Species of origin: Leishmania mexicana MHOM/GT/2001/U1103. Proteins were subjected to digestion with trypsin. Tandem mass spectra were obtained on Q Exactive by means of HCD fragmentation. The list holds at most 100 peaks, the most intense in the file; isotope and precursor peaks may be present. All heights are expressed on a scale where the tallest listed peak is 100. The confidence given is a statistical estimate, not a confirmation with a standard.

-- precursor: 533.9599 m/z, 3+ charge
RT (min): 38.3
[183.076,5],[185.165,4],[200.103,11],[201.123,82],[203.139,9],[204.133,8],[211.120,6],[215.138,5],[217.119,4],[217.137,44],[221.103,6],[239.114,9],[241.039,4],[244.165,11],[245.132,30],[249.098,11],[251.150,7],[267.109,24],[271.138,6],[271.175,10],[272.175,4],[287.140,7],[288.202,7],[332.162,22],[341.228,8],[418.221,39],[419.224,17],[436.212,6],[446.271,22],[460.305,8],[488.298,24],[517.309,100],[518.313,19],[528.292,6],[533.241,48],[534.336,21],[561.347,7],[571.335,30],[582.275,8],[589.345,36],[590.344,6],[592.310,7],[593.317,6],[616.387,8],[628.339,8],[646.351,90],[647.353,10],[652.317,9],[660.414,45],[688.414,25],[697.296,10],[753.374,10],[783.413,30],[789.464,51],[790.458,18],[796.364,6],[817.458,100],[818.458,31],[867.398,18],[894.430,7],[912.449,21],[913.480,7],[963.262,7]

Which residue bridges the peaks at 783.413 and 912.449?
They sit 129.036 apart, and that matches glutamate (E) (residue mass 129.043).

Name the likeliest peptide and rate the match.
RALFTVEHEAASLR
Confidence: 99%

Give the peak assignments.
  201.123 int(TV)
  211.120 b2-NH3
  239.114 int(EH-CO)
  249.098 int(EH-H2O)
  267.109 int(EH)
  271.175 y2-NH3
  288.202 y2
  341.228 b3
  446.271 y4
  460.305 a4
  488.298 b4
  517.309 y5
  518.313 y5 M+1
  561.347 a5
  571.335 b5-H2O
  589.345 b5
  590.344 b5 M+1
  628.339 y6-H2O
  646.351 y6
  647.353 y6 M+1
  660.414 a6
  688.414 b6
  783.413 y7
  789.464 a7
  817.458 b7
  818.458 b7 M+1
  912.449 y8